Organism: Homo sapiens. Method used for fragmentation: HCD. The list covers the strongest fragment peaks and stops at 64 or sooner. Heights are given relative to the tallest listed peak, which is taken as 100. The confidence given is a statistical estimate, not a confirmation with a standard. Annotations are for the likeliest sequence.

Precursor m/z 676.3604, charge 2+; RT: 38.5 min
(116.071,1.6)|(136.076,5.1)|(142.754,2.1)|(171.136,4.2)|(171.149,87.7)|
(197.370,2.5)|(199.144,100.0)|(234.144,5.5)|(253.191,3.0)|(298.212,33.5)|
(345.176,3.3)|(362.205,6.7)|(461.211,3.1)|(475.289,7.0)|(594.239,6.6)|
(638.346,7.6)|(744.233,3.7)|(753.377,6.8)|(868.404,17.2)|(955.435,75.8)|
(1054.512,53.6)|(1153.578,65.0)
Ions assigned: 234.14 y2 +SK, 362.21 y3 +Q, 475.29 y4 +L, 638.35 y5 +Y, 753.38 y6 +D, 868.40 y7 +D, 955.44 y8 +S, 1054.51 y9 +V, 1153.58 y10 +V, 199.14 b2 +VV, 298.21 b3 +V, 345.18 y3-NH3, 171.15 a2, 136.08 immonium Y
Best candidate: VVVVSDDYLQSK (almost certain)
Modifications: none
Calculated monoisotopic mass: 1350.7031 Da
Intensity explained: 95%
From protein: Myeloid differentiation primary response protein MyD88 (MYD88, Q99836)
Location: 220-231
Taxon: Homo sapiens